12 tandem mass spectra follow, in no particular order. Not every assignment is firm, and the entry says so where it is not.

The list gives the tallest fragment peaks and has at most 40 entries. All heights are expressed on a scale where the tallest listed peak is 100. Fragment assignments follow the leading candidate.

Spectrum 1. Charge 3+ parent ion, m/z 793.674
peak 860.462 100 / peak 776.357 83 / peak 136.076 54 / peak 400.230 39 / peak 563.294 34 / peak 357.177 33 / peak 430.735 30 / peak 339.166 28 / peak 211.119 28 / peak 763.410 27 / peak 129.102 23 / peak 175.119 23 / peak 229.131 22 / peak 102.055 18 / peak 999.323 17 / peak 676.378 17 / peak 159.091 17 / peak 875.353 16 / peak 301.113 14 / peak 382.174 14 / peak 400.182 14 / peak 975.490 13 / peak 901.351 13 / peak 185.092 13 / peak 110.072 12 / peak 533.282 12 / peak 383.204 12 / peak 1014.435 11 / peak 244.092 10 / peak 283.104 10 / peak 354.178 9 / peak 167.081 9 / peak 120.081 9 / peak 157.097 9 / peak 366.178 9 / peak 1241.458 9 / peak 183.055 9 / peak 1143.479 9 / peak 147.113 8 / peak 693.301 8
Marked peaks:
ion	m/z
y1	175.119
y3	400.230
y4	563.294
y5	676.378
y6	763.410
y7	860.462
y7++	430.735
y8	975.490
b8	999.323
b10	1241.458
y3-NH3	383.204
b8-H3PO4	901.351
b9-H3PO4	1014.435
b10-H3PO4	1143.479
PS-CO internal	157.097
PS-H2O internal	167.081
PS internal	185.092
imm. E	102.055
imm. Y	136.076
Call: KESNS(+79.97)EDELEYDPSLYPQR (prob. 50%); KES(+79.97)NSEDELEYDPSLYPQR (prob. 40%)

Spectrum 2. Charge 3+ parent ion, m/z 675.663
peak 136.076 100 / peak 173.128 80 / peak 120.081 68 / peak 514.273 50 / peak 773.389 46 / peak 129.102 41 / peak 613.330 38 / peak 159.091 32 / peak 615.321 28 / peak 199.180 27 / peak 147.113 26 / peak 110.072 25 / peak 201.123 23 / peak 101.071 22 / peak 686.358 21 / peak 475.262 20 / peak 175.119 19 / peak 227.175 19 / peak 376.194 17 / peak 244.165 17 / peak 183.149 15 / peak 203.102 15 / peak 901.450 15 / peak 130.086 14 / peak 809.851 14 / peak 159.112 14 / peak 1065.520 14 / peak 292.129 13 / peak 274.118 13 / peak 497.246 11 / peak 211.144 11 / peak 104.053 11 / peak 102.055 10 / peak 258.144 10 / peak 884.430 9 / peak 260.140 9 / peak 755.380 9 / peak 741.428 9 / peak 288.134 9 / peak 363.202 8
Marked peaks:
ion	m/z
y1	175.119
y4	514.273
y5	615.321
y6	686.358
y7	773.389
y8	901.450
b2	201.123
b3	258.144
y4-NH3	497.246
y7-H2O	755.380
a2	173.128
LL-CO internal	199.180
LL internal	227.175
YQ internal	292.129
imm. Q	101.071
imm. M	104.053
imm. Y	136.076
Call: SIGSGLLDSMYQSATPNQR (prob. 90%)

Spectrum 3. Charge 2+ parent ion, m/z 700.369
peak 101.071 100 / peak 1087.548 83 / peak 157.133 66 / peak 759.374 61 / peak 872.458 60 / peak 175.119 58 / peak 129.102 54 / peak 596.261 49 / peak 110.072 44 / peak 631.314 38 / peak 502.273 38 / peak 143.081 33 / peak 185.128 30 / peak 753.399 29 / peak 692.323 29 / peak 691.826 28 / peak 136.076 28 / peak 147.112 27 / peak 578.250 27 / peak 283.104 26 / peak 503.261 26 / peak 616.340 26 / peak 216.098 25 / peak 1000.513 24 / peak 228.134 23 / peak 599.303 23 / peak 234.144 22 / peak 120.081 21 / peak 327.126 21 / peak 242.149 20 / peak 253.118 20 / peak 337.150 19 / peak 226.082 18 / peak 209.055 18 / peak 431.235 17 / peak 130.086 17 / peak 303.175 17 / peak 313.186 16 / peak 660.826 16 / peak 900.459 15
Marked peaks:
ion	m/z
y1	175.119
y2	303.175
y3	431.235
y4	502.273
y5	631.314
y6	759.374
y7	872.458
y8	1000.513
y9	1087.548
b2	185.128
b3	313.186
y10-H2O++	599.303
a2	157.133
QS internal	216.098
LQ internal	242.149
imm. Q	101.071
Call: ALQSQLQEAQQR (prob. 99%)

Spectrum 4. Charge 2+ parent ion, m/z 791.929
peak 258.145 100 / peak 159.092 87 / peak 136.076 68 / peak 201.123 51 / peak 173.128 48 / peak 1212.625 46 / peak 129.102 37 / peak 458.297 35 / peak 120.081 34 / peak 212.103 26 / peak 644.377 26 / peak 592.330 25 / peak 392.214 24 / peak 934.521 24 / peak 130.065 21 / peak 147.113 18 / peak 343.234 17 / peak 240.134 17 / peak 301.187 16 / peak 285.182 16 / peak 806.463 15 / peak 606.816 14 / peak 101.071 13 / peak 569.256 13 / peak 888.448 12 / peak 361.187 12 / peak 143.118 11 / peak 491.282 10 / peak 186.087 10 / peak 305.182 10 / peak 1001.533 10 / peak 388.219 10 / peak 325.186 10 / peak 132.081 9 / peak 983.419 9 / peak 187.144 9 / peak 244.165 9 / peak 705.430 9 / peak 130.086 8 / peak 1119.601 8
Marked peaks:
ion	m/z
y1	147.113
y4	458.297
y5	644.377
y8	1001.533
y10	1212.625
y10++	606.816
b2	201.123
b3	258.145
y1-H2O	129.102
y1-NH3	130.086
y3-H2O	343.234
b3-H2O	240.134
a2	173.128
PN internal	212.103
LPN internal	325.186
PNVE(+14.02)D internal	569.256
imm. W	159.092
Call: SLGLPNVE(+14.02)DWPTLK (prob. 30%); SLGLPNVED(+14.02)WPTLK (prob. 20%)

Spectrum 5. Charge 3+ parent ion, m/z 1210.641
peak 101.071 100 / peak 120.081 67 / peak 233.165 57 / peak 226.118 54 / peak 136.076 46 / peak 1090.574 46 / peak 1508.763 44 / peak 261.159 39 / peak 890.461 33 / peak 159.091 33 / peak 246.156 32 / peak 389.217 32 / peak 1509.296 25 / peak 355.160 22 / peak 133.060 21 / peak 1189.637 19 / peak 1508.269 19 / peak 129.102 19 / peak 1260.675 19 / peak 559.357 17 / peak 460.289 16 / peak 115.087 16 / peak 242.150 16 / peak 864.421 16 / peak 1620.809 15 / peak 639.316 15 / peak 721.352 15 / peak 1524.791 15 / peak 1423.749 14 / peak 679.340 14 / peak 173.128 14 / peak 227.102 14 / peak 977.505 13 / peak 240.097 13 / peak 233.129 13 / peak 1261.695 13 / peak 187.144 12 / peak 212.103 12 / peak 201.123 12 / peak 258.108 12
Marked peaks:
ion	m/z
y4	460.289
y5	559.357
y8	890.461
y10	1090.574
y11	1189.637
y12	1260.675
y13	1423.749
y14	1524.791
y27++	1508.269
y29++	1620.809
b2	261.159
b3	389.217
y1-H2O	129.102
a2	233.165
SI-CO internal	173.128
SI internal	201.123
QP internal	226.118
PE internal	227.102
EQ-H2O internal	240.097
LQ internal	242.150
EQ internal	258.108
QPE internal	355.160
PQPEQV internal	679.340
imm. Q	101.071
imm. F	120.081
imm. Y	136.076
y27++ 13C	1508.763
Call: FLQPQPEQVNAIEQLIQQTYAVSISEDVANKK isolated at M+1 (prob. 75%); FLQPQPEQVN(+0.98)AIEQLIQQTYAVSISEDVANKK (prob. 5%)

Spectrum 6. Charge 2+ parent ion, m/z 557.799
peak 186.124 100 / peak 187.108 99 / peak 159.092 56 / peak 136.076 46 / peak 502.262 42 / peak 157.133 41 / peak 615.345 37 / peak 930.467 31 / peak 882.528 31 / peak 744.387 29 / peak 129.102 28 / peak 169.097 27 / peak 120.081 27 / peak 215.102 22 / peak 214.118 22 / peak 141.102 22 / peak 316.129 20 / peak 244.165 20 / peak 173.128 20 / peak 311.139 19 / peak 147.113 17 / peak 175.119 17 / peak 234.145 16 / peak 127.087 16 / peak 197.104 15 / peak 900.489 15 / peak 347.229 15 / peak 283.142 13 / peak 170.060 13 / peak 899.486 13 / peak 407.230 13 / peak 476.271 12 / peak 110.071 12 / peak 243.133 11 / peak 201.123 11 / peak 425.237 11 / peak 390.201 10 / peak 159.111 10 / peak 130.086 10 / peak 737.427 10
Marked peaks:
ion	m/z
y1	175.119
y4	502.262
y5	615.345
y6	744.387
y7	930.467
a2	157.133
imm. W	159.092
Call: AIWELPTER (prob. 99%)

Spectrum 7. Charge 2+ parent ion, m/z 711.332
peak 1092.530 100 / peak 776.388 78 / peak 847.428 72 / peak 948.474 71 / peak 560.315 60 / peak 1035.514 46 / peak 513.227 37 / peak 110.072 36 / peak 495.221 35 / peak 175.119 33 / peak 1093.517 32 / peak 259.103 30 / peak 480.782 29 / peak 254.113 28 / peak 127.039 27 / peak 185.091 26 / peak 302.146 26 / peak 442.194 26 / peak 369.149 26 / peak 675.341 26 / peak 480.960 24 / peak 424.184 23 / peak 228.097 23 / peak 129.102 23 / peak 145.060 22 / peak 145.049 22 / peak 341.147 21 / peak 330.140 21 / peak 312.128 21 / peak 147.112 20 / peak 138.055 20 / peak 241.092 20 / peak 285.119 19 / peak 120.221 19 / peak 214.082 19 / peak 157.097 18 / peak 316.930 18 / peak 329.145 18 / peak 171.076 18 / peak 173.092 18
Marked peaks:
ion	m/z
y1	175.119
y6	560.315
y7	675.341
y8	776.388
y9	847.428
y10	948.474
y11	1035.514
y12	1092.530
b2	145.060
b4	259.103
b5	330.140
b4-H2O	241.092
b5-H2O	312.128
b6-H2O	369.149
a5	302.146
TA internal	173.092
Call: SGGGAGSTATN(+0.98)ATAAAR (prob. 99%)

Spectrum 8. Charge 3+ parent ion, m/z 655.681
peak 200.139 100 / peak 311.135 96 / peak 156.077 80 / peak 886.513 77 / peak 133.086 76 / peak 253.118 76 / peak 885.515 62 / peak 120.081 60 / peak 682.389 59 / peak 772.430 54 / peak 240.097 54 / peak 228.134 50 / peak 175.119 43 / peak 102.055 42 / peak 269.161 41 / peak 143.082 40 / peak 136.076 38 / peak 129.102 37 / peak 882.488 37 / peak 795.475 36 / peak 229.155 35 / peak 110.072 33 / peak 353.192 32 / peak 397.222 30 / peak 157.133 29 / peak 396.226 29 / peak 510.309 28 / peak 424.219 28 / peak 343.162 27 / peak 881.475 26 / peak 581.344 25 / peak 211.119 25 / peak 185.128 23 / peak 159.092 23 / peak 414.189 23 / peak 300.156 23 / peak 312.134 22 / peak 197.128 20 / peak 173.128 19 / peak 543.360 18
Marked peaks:
ion	m/z
y1	156.077
y2	269.161
y3	397.222
y4	510.309
y5	581.344
y6	682.389
y7	795.475
b2	228.134
b3	343.162
a2	200.139
LDA internal	300.156
imm. E	102.055
imm. H	110.072
Call: NLDALTNEEAVLTALQLH (prob. 99%)

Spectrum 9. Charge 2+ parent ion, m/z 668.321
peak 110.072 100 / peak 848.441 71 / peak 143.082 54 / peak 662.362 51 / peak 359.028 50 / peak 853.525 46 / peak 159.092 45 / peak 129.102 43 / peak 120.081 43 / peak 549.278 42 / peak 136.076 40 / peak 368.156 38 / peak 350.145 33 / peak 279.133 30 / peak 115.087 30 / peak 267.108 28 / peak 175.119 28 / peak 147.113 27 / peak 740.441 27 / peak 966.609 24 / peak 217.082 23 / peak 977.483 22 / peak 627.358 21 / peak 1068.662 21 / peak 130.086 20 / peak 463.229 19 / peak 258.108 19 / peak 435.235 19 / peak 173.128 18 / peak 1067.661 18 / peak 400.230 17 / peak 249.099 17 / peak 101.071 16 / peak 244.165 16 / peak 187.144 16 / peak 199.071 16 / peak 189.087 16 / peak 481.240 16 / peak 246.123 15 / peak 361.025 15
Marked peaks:
ion	m/z
y2	279.133
y3	435.235
y4	549.278
y5	662.362
y6	848.441
y7	977.483
b2	143.082
b3	258.108
a2	115.087
imm. Y	136.076
imm. W	159.092
Call: AADTEWINRPY (prob. 99%)

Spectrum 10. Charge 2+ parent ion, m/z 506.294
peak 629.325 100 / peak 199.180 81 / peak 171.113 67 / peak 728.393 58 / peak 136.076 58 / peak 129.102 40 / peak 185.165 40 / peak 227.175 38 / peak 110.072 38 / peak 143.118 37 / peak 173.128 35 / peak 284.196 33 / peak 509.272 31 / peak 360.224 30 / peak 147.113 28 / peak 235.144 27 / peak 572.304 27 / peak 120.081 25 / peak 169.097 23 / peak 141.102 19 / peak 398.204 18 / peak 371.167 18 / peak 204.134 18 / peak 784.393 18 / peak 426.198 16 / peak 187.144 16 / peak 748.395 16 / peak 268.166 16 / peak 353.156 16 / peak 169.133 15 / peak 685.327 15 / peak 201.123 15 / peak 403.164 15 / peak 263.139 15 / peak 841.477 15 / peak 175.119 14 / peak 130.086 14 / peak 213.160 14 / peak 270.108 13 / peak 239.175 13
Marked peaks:
ion	m/z
y1	147.113
y2	204.134
y4	360.224
y6	572.304
y7	629.325
y8	728.393
y9	841.477
b2	171.113
b3	284.196
y1-H2O	129.102
y1-NH3	130.086
a2	143.118
GPN(+0.98) internal	270.108
PN(+0.98)GVG internal	426.198
Call: VAIVGPN(+0.98)GVGK (prob. 98%)

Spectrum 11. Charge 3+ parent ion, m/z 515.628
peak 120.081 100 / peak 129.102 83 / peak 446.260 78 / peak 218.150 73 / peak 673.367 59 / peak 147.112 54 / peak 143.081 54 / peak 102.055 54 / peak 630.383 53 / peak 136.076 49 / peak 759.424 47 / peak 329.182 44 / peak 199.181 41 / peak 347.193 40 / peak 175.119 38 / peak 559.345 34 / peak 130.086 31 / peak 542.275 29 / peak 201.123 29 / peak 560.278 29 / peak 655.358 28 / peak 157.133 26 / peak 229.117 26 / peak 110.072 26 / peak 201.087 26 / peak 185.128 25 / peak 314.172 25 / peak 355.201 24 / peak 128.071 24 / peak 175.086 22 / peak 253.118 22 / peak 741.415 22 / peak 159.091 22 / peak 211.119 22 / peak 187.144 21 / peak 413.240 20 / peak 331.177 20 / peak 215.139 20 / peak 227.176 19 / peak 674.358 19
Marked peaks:
ion	m/z
y1	147.112
y2	218.150
y3	347.193
y4	446.260
y5	559.345
y6	630.383
y7	759.424
b2	331.177
b4	560.278
b5	673.367
y1-H2O	129.102
y1-NH3	130.086
y2-NH3	201.123
y3-H2O	329.182
y7-H2O	741.415
b4-H2O	542.275
b5-H2O	655.358
AI-CO internal	157.133
AI internal	185.128
TL-CO internal	187.144
LI-CO internal	199.181
EA internal	201.087
TL internal	215.139
LI internal	227.176
VE internal	229.117
IEA internal	314.172
EAIV internal	413.240
imm. E	102.055
imm. W	159.091
Call: KW(+15.99)QTLIEAIVEAK (prob. 65%)

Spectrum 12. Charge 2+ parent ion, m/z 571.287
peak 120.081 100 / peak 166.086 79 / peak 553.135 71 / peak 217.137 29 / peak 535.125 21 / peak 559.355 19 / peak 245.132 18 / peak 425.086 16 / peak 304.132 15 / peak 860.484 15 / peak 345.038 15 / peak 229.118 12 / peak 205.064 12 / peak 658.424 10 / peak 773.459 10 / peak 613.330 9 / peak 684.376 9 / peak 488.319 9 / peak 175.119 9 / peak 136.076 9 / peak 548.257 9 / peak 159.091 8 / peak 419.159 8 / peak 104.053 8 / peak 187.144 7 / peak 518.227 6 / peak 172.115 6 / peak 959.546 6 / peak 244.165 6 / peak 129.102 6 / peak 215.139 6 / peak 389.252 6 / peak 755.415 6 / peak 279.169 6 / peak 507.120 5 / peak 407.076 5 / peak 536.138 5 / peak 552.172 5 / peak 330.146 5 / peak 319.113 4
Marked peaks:
ion	m/z
y1	166.086
y2	279.169
b2	245.132
b5	548.257
a2	217.137
TI-CO internal	187.144
GM(+15.99) internal	205.064
TI internal	215.139
VGM(+15.99) internal	304.132
GM(+15.99)VD internal	419.159
imm. M	104.053
imm. F	120.081
Call: MLVGM(+15.99)VDTIF (prob. 65%)

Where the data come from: The sample is from Drosophila melanogaster. The peptides result from digestion with trypsin. Tandem mass spectra were obtained on Q Exactive by means of HCD fragmentation.